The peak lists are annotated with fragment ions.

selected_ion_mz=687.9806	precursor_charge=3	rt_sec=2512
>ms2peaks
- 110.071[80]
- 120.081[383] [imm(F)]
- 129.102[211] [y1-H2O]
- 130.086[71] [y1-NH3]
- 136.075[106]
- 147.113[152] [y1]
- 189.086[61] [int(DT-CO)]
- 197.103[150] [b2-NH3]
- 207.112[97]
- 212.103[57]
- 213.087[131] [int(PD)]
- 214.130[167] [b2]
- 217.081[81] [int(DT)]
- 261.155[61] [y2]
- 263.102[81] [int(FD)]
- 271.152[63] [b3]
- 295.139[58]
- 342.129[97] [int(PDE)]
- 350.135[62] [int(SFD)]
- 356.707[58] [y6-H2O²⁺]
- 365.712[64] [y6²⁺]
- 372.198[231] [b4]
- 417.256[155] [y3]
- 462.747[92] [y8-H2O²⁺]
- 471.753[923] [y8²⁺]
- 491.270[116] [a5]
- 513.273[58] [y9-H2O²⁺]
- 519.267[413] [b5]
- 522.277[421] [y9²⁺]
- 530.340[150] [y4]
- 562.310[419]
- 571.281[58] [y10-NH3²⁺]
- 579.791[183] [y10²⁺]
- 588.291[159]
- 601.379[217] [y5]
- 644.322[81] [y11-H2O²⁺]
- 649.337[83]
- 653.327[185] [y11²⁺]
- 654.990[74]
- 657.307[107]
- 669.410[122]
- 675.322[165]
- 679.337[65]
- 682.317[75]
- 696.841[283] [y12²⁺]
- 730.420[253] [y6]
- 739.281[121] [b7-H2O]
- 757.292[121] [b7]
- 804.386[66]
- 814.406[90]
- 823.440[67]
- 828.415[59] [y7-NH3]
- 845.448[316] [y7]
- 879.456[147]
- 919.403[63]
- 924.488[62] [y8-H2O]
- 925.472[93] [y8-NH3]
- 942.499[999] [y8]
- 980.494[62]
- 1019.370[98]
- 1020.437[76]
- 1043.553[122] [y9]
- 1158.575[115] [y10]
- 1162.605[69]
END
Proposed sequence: GRGTFC[+47.9847]SFDTPDEAIRNK
Estimated confidence: high
PTMs: trioxidation on C6
Formula: C85H132N26O32S
Precursor mass error: -1.1 ppm
Intensity explained: 76%
Cleavages seen: 16 of 17
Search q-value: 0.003
Protein: 4-aminobutyrate aminotransferase, mitochondrial (Abat, P61922)
Position in protein: 435-452
Residues the ladder does not order: G1-R2

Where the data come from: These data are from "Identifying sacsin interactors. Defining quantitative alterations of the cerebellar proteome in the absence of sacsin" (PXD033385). Species listed for the study: Homo sapiens and Mus musculus. Sample conditions: strain: C57BL/6; material: cerebellum; genotype: Sacs knockout; extract: whole tissue lysate (8 M urea); method: Orbitrap Exploris 480. Digest: trypsin. Fragmentation was carried out by HCD.